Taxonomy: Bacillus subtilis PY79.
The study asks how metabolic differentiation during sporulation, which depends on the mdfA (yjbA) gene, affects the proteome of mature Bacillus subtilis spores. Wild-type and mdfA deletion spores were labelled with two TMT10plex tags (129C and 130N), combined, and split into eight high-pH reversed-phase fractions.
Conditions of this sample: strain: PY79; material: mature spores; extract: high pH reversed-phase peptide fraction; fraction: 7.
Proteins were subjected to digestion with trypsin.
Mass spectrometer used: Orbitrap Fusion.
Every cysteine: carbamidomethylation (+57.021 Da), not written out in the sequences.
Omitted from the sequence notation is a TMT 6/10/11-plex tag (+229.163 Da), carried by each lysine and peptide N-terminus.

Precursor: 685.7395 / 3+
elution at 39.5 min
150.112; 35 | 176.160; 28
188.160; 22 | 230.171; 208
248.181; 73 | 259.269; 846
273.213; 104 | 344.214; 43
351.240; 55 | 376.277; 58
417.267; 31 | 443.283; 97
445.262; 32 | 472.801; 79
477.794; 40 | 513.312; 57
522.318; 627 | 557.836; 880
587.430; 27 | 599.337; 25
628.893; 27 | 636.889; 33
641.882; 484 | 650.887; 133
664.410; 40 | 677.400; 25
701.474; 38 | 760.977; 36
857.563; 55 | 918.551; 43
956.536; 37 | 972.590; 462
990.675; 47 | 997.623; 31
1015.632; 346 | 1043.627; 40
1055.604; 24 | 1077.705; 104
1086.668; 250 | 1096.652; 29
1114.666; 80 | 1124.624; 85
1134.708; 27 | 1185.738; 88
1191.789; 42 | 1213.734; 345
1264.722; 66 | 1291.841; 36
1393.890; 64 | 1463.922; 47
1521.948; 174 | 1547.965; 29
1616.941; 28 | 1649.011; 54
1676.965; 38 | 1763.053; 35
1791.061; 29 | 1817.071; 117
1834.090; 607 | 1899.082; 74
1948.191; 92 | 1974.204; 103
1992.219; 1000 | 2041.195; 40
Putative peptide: NTM[+15.9949]ATTLSGTVKK
Reliability: 90%
Other possibilities: none found
Molecular formula: C80[13C]12H162N19[15N]3O27S
Calculated mass: 2054.2014 Da
Backbone bonds with an ion: 7 of 12
From protein: Oligopeptidase PepF (pepF, O31605)
Organism: Bacillus subtilis
Precursor neutral mass: 2054.197 Da
Assignments:
150.112; 35 ? | 176.160; 28 ?
188.160; 22 ? | 230.171; 208 intact tag
248.181; 73 ? | 259.269; 846 ?
273.213; 104 ? | 344.214; 43 b1+
351.240; 55 ? | 376.277; 58 y1+
417.267; 31 a2+ | 443.283; 97 ?
445.262; 32 b2+ | 472.801; 79 ?
477.794; 40 ? | 513.312; 57 ?
522.318; 627 ? | 557.836; 880 ?
587.430; 27 ? | 599.337; 25 b4-CH4SO+
628.893; 27 ? | 636.889; 33 ?
641.882; 484 ? | 650.887; 133 ?
664.410; 40 precursor-CH4SO+++ | 677.400; 25 ?
701.474; 38 ? | 760.977; 36 ?
857.563; 55 ? | 918.551; 43 ?
956.536; 37 ? | 972.590; 462 ?
990.675; 47 y5+ | 997.623; 31 ?
1015.632; 346 ? | 1043.627; 40 ?
1055.604; 24 ? | 1077.705; 104 y6+
1086.668; 250 ? | 1096.652; 29 ?
1114.666; 80 ? | 1124.624; 85 ?
1134.708; 27 ? | 1185.738; 88 ?
1191.789; 42 ? | 1213.734; 345 ?
1264.722; 66 ? | 1291.841; 36 y8+
1393.890; 64 ? | 1463.922; 47 y10+
1521.948; 174 ? | 1547.965; 29 ?
1616.941; 28 ? | 1649.011; 54 ?
1676.965; 38 ? | 1763.053; 35 ?
1791.061; 29 ? | 1817.071; 117 ?
1834.090; 607 ? | 1899.082; 74 ?
1948.191; 92 ? | 1974.204; 103 ?
1992.219; 1000 ? | 2041.195; 40 ?